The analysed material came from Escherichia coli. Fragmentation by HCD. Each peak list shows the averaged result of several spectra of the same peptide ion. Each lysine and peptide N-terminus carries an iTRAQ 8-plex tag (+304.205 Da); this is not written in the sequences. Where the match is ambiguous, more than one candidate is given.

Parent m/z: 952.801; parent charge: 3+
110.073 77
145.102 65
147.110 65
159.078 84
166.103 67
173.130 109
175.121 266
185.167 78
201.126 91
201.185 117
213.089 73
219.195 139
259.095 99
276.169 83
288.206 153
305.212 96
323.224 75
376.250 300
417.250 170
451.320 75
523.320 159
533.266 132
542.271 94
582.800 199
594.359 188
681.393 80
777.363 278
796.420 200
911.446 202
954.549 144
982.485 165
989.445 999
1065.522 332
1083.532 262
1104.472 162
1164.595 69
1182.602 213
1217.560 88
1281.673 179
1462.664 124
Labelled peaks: 175.12 = y1 +R | 288.21 = y2 +L | 417.25 = y3 +E | 777.36 = y6 +MND | 989.45 = y8 +PD | 1104.47 = y9 +D | 1217.56 = y10 +L | 1462.66 = y13 +GTS | 376.25 = b1 +A | 523.32 = b2 +F | 594.36 = b3 +A | 681.39 = b4 +S | 796.42 = b5 +D | 911.45 = b6 +N[+0.9840] | 982.49 = b7 +A | 1083.53 = b8 +T | 1182.60 = b9 +V | 1281.67 = b10 +V | 1065.52 = b8-H2O | 1164.60 = b9-H2O | 159.08 = int AS | 173.13 = int TV-CO | 201.13 = int TV | 213.09 = int DP | 305.21 = whole tag
Peptide: AFASDN[+0.9840]ATVVIGTSLDPDMNDELR
Probability: 99%
Mods: deamidation on N6; Calculated monoisotopic mass: 2855.3802 Da; Residues whose order the peaks leave open: G12-S14, P17-D18, M19-D21